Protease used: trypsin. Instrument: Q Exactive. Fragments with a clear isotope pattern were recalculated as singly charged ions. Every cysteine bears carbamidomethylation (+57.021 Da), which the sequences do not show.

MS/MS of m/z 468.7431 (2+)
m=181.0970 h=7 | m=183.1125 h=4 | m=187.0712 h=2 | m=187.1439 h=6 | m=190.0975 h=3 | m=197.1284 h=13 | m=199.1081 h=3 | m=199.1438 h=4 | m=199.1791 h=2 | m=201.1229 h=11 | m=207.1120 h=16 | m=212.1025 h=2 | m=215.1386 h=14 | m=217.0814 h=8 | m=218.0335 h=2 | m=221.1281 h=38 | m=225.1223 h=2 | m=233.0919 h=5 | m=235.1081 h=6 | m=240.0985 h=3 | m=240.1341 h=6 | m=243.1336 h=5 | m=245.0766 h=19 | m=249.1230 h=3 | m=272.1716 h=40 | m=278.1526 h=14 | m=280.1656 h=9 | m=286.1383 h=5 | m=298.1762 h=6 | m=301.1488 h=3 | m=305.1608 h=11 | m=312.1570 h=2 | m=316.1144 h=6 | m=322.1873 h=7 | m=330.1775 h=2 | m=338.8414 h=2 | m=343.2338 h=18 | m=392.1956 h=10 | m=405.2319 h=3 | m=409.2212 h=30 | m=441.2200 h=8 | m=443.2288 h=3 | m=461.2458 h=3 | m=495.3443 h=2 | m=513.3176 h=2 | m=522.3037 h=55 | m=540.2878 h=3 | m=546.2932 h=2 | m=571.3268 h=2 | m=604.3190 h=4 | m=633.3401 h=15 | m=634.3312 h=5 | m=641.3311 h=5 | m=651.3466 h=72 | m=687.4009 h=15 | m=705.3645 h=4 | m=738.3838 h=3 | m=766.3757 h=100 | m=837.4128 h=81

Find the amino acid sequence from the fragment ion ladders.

The precursor ion at m/z 468.7431 carries charge 2+, so its neutral mass is 935.472 Da.

y series, read from the C-terminus, beginning at water plus a proton (19.018):
y2 322.1873: +303.1695 = a gap consistent with F + R
y3 409.2212: +87.0339 = S
y4 522.3037: +113.0825 = L/I
y5 651.3466: +129.0429 = E
y6 766.3757: +115.0291 = D
y7 837.4128: +71.0371 = A
Intact peptide (MH+) less the final y ion: 99.07 = V

From these steps alone: VADELS<gap 303.1695>. Leu and Ile weigh the same, so both are written L.

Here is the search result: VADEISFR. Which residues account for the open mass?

- FR: calculated 303.170, observed 303.1695
Its calculated mass is 935.471 Da, and the precursor gives 935.472.

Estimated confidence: 0.99
Fragment assignments:
322.1873	y2
409.2212	y3
522.3037	y4
651.3466	y5
766.3757	y6
837.4128	y7
286.1383	b3
305.1608	y2-NH3
392.1956	y3-NH3
633.3401	y5-H2O
183.1125	internal-IS-H2O
187.0712	internal-AD
201.1229	internal-IS
207.1120	internal-SF-CO
215.1386	internal-EI-CO
217.0814	internal-DE-CO
225.1223	internal-EI-H2O
235.1081	internal-SF
243.1336	internal-EI
245.0766	internal-DE
316.1144	internal-ADE